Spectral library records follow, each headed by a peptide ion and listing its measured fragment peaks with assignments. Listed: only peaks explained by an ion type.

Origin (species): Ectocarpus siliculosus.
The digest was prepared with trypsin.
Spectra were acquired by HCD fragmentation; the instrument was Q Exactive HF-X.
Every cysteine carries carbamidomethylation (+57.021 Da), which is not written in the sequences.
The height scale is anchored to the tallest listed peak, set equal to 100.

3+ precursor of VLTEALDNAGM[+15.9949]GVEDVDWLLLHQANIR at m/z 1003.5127
213.160	35	b2
231.099	38	TE internal
296.196	27	b3-H2O
302.135	44	TEA internal
415.219	28	LTEA internal
473.285	29	y4
514.287	29	b5
601.345	60	y5
738.403	100	y6
851.492	55	y7
939.487	49	y16++
964.564	56	y8
1041.524	58	y18++
1191.574	42	y21++
1248.107	33	y22++
1263.727	38	y10
1378.764	24	y11
1721.865	34	y14
Estimated confidence: very strong, 99%

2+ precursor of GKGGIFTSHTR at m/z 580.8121
84.082	34	immonium K-NH3
86.097	10	immonium L/I
120.081	6	immonium F
169.097	14	b2-NH3
175.119	20	y1
186.124	55	b2
225.136	8	b3-H2O
243.146	7	b3
276.169	8	y2
300.168	10	b4
374.690	6	y6++
385.256	16	a5
413.254	10	b5
488.255	14	y9++
500.261	12	y4
552.304	12	y10++
571.809	11	precursor-H2O++
601.305	32	y5
748.374	72	y6
861.459	13	y7
918.481	20	y8
958.477	6	y9-NH3
975.501	100	y9
Estimated confidence: very strong, 99%

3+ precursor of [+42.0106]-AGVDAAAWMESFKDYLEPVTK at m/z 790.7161
171.077	20	b2
187.071	12	DA internal
197.129	9	PV internal
230.151	9	y2-H2O
242.150	70	a3
248.161	48	y2
270.145	54	b3
272.125	59	GVD internal
298.177	13	PVT internal
329.145	25	DAAA internal
343.162	8	GVDA internal
385.172	41	b4
444.282	100	y4
456.209	39	b5
527.246	21	b6
555.317	8	y5-H2O
573.326	14	y5
598.282	8	b7
686.411	11	y6
728.369	10	y12++
793.893	18	y13++
849.477	14	y7
886.932	35	y14++
922.452	40	y15++
957.971	33	y16++
964.502	21	y8
993.490	20	y17++
1042.495	8	y18-NH3++
1051.002	65	y18++
1092.595	15	y9
1239.667	12	y10
1326.695	22	y11
1455.737	21	y12
1586.784	19	y13
Estimated confidence: very strong, 99%

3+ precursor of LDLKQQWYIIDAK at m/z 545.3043
129.102	100	y1-H2O
136.076	81	immonium Y
147.113	21	y1
159.092	51	immonium W
201.123	25	a2
218.150	44	y2
229.119	22	b2
333.176	23	y3
446.261	27	y4
559.346	24	y5
722.412	22	y6
Estimated confidence: very strong, 99%